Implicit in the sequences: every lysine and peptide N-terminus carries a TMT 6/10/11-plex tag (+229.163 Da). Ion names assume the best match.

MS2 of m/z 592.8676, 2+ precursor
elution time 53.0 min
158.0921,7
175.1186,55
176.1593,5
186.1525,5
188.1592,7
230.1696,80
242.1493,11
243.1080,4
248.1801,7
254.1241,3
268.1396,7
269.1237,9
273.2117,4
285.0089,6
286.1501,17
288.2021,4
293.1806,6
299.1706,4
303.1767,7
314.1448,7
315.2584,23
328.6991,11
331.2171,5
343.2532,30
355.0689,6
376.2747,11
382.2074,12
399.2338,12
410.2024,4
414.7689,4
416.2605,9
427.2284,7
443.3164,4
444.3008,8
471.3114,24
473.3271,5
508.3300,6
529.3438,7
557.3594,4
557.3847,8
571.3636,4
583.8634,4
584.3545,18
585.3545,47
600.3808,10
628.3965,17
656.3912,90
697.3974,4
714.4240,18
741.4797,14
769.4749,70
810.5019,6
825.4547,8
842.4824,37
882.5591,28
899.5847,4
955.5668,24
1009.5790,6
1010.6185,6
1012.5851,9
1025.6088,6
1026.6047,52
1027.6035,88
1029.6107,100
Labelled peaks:
b4	656.3912
whole tag	230.1696
b5	769.4749
y1	175.1186
b3	585.3545
y7	842.4824
b1	343.2532
b6	882.5591
b2	471.3114
a1	315.2584
y6	714.4240
p-17^2	584.3545
a4	628.3965
y2-17	286.1501
a5	741.4797
y3-17	399.2338
internal-LQ	242.1493
y5	600.3808
y3	416.2605
y7-17	825.4547
y2	303.1767
y1-17	158.0921
internal-QNAI	427.2284
y4	529.3438
internal-QNA	314.1448
b7	1010.6185
y6-17	697.3974
a3	557.3594
internal-NAI	299.1706
a2	443.3164
p-18^2	583.8634
internal-QN	243.1080
Leading candidate: LQNAILQR
ID confidence: firm
Modified residues: only the fixed ones; Matched intensity: 61%; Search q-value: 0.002; Organism: Drosophila melanogaster; Neutral mass: 1183.721 Da; Order taken from the database: none

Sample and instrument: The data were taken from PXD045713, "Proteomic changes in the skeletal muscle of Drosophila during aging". The sample under study is from Drosophila melanogaster. Experimental condition: run type: fraction series; strain: w1118; material: thorax (skeletal muscle), male; mixed conditions: age 1 week and 8 weeks; fraction: 3. The proteins underwent trypsin digestion. Instrument used: Orbitrap Fusion. Fragmentation used: HCD.